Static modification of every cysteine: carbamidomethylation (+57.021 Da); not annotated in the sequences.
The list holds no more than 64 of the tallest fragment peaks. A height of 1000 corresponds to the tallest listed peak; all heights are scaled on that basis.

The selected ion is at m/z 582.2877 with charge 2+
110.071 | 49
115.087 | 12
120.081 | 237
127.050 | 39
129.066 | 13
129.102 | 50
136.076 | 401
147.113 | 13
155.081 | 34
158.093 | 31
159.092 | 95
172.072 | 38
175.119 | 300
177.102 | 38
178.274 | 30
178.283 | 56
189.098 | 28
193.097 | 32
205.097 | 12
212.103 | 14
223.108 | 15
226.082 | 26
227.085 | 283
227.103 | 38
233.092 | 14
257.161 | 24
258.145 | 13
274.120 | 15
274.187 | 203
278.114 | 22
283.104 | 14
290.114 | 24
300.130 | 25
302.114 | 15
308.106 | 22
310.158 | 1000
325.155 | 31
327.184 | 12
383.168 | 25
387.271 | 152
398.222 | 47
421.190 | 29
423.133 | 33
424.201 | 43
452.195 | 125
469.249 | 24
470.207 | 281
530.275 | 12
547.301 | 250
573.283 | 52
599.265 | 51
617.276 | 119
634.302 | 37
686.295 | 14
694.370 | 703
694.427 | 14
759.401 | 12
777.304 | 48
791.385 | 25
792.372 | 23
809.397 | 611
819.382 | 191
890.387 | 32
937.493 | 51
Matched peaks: y1 +R 175.12, y2 +V 274.19, y3 +L 387.27, y4 +C 547.30, y5 +F 694.37, y6 +D 809.40, b2 +K(bio)D 470.21, b3 +F 617.28, b4 +C 777.30, b5 +L 890.39, y1-NH3 158.09, y2-NH3 257.16, y4-NH3 530.28, y6-H2O 791.39, y6-NH3 792.37, b2-H2O 452.20, b3-H2O 599.27, a1 327.18, prec-H2O^2 573.28, int CL 274.12, int FC 308.11, int FCL 421.19, int DFC 423.13, imm F 120.08
Match: K(bio)DFCLVR
Confidence in the match: very likely, 90%
Modified residues: biotinylation on K1
Chemical formula: C51H82N14O13S2
Monoisotopic mass: 1162.5627 Da
Precursor error: -1.6 ppm
Cleavages seen: 6 of 6
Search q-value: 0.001
Protein: Zinc finger MYM-type protein 4 (Zmym4, A2A791)
Observed mass: 1162.561 Da

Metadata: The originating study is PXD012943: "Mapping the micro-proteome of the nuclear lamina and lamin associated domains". The sample originates from Mus musculus. Protease used: trypsin. Instrument = LTQ Orbitrap; fragmentation = HCD.